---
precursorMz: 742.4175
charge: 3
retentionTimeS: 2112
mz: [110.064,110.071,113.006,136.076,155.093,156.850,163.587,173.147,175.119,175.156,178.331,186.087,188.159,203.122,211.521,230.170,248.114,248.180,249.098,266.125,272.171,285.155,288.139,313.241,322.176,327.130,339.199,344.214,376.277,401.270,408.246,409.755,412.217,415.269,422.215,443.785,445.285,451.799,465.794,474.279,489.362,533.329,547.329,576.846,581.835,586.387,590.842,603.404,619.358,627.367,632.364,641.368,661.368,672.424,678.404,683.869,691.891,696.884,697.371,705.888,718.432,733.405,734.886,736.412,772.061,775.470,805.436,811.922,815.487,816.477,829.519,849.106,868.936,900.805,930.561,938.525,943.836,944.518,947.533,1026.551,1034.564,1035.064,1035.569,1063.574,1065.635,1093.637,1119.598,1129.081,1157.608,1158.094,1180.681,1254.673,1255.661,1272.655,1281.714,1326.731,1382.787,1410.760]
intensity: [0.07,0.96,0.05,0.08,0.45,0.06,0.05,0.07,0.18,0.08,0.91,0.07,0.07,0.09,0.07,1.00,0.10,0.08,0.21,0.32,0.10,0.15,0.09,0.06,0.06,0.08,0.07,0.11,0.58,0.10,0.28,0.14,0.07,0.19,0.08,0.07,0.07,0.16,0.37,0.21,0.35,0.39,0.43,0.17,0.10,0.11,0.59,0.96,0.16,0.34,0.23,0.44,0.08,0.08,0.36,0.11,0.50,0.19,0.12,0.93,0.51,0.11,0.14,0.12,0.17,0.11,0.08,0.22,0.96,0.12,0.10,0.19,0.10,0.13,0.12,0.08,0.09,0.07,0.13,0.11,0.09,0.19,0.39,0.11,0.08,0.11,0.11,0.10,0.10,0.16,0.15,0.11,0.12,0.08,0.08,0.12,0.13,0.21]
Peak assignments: 376.277 = y1+, 489.362 = y2+, 603.404 = y3+, 718.432 = y4+, 815.487 = y5+, 408.246 = y5++, 944.518 = y6+, 344.214 = b1+, 829.519 = b3+, 415.269 = b3++, 465.794 = b4++, 1093.637 = b5+, 547.329 = b5++, 1180.681 = b6+, 590.842 = b6++, 1281.714 = b7+, 641.368 = b7++, 1410.760 = b8+, 705.888 = b8++, 811.922 = b10++, 868.936 = b11++, 586.387 = y3-NH3+, 581.835 = b6-H2O++, 632.364 = b7-H2O++, 696.884 = b8-H2O++, 697.371 = b8-NH3++, 736.412 = prec-H2O+++, 327.130 = int. PN[Deamidated]N, 136.076 = immonium Y, 230.170 = intact tag
Plausible peptides:
1. [TMT6plex]-NK[TMT6plex]QTYSTEPN[Deamidated]NLK[TMT6plex] (confidence 99%)
Elemental formula: C89[13C]12H164N21[15N]3O31 | Theoretical neutral mass: 2224.2308 Da | Mass error: -0.1 ppm | Backbone bonds with an ion: 11 of 12 | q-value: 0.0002 | Taxon: Homo sapiens | Observed mass: 2224.231 Da | Order not shown by the fragments: K2-Q3

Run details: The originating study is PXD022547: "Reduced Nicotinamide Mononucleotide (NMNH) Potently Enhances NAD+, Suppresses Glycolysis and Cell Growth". The sample material stems from Homo sapiens. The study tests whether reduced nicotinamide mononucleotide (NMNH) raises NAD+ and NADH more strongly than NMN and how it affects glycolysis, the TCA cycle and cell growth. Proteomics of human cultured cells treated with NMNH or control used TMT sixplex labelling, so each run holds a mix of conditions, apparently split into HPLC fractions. Sample conditions: material: cultured cells. Peptides were generated by digestion with trypsin. The fragmentation method was HCD, and the measurements were made on Orbitrap Fusion Lumos.